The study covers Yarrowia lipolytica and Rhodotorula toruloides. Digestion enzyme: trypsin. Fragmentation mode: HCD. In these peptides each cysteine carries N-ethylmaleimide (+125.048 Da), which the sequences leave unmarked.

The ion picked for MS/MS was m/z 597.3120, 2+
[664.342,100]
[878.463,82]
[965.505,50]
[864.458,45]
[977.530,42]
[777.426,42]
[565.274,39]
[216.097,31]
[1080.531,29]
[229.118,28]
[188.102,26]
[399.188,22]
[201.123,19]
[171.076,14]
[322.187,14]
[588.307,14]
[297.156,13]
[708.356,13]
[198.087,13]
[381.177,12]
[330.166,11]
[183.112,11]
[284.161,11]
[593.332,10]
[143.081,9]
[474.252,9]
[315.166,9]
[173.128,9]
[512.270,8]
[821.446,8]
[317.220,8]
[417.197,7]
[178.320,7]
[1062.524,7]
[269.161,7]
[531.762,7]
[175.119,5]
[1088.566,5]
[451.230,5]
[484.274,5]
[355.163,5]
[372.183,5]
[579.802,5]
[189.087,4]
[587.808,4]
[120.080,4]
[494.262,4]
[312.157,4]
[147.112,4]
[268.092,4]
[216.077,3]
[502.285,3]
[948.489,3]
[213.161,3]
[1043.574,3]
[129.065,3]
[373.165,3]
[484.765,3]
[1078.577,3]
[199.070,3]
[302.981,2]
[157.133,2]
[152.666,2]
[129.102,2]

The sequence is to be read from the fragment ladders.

Precursor m/z 597.3120 at 2+ works out to 1192.609 Da neutral mass.

Stepping through the y ions from the C-terminus, beginning from water plus a proton (19.018):
y1 175.119: +156.101 = R
y2 322.187: +147.068 = F
y3 451.230: +129.043 = E
y4 565.274: +114.044 = N
y5 664.342: +99.068 = V
y6 777.426: +113.084 = L/I
y7 864.458: +87.032 = S
y8 965.505: +101.047 = T
y9 1080.531: +115.026 = D
Subtracting the last y ion from MH+: 113.09 = L/I

b ions, from the N-terminus, starting at a proton (1.007):
b2 229.118: +228.111 = maybe D + L/I, or E + V, or M + P; order not shown
b3 330.166: +101.048 = T
b4 417.197: +87.031 = S

Result: LDTSIVNEFR, 1192.609 Da (calculated). Note that the steps do not separate L from I.

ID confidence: high, 99%
Assignments: {"y1 +R": 175.119, "y2 +F": 322.187, "y3 +E": 451.230, "y4 +N": 565.274, "y5 +V": 664.342, "y6 +I": 777.426, "y7 +S": 864.458, "y8 +T": 965.505, "y9 +D": 1080.531, "b2 +LD": 229.118, "b3 +T": 330.166, "b4 +S": 417.197, "y8-18(2+)": 474.252, "y9-18": 1062.524, "y9-18(2+)": 531.762, "b3-18": 312.157, "b4-18": 399.188, "b5-18": 512.270, "a2": 201.123, "precursor-18(2+)": 588.307, "internal-TS-18": 171.076, "internal-TS": 189.087, "internal-IV": 213.161, "imm(F)": 120.080}